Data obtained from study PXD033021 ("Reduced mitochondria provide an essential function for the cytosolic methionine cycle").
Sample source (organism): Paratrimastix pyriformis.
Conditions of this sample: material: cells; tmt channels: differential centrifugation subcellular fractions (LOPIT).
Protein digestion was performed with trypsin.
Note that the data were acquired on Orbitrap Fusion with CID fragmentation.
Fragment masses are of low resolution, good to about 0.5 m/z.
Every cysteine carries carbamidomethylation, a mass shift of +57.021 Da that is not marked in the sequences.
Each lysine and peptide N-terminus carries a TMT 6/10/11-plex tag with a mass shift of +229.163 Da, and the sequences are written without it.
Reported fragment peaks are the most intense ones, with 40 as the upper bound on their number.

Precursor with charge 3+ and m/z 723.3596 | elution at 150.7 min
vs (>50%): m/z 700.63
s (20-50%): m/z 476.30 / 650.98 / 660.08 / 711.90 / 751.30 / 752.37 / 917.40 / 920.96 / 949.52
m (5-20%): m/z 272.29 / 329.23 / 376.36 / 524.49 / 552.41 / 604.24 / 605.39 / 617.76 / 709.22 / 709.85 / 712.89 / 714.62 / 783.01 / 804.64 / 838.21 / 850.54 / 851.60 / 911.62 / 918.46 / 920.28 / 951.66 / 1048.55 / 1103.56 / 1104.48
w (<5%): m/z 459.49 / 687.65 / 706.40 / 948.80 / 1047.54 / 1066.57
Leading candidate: NSDEELWNTVFQFGPR
Chance of being right: 0.99
Mods: only the fixed ones; Chemical formula: C95[13C]4H143N24[15N]O30; Theoretical neutral mass: 2167.0537 Da; Matched intensity: 75%; Cleavages seen: 10 of 15; From protein: Cation channel family protein (PAPYR_841, A0ABQ8UZM6)
Peak assignments: y2 (272.29), y3 (329.23), y4 (476.30), y5 (604.24), y6 (751.30), y6 2+ (376.36), y7 (850.54), y8 (951.66), b5 (804.64), b6 (917.40), b7 (1103.56), b7 2+ (552.41), b9 2+ (660.08), b11 2+ (783.01), b13 2+ (920.28), y9-H2O (1047.54), y9-NH3 (1048.55), y9-H2O 2+ (524.49), b9-H2O 2+ (650.98), b10-H2O 2+ (700.63), b13-H2O 2+ (911.62), y5 iso1 (605.39), y6 iso1 (752.37), y7 iso1 (851.60), b6 iso1 (918.46), b7 iso1 (1104.48)